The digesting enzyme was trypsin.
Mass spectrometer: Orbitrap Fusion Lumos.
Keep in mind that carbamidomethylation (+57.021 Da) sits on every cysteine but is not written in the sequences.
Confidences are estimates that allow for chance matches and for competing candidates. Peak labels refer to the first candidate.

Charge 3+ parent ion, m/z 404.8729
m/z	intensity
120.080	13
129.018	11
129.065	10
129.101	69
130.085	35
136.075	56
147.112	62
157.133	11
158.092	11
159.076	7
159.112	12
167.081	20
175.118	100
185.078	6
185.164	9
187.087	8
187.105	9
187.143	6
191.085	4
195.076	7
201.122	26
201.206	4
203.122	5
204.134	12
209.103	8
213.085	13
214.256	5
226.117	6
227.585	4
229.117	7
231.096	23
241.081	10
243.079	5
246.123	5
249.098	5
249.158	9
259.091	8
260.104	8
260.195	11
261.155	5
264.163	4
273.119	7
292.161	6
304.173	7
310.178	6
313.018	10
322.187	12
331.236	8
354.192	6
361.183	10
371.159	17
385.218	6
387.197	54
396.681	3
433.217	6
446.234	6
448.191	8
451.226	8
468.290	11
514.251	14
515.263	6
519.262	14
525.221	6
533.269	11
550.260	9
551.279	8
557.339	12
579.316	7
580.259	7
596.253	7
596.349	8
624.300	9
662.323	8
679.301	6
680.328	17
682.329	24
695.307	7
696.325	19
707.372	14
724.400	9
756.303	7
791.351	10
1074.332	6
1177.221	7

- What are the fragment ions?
  y1 +K	147.112
y2 +I	260.195
y3 +A	331.236
y4 +H	468.290
y5 +Q	596.349
y6 +Q	724.400
b2 +VE	229.117
y1-H2O	129.101
y1-NH3	130.085
y5-NH3	579.316
y6-NH3	707.372
y6-NH3++	354.192
a2	201.122

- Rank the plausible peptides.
  * VEEMQQHAIK, 99%

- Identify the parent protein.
  Tetratricopeptide repeat protein 29 (g.19467, A0A1B6EWT9, Cuerna arida), residues 407 to 416.

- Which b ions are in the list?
  b2.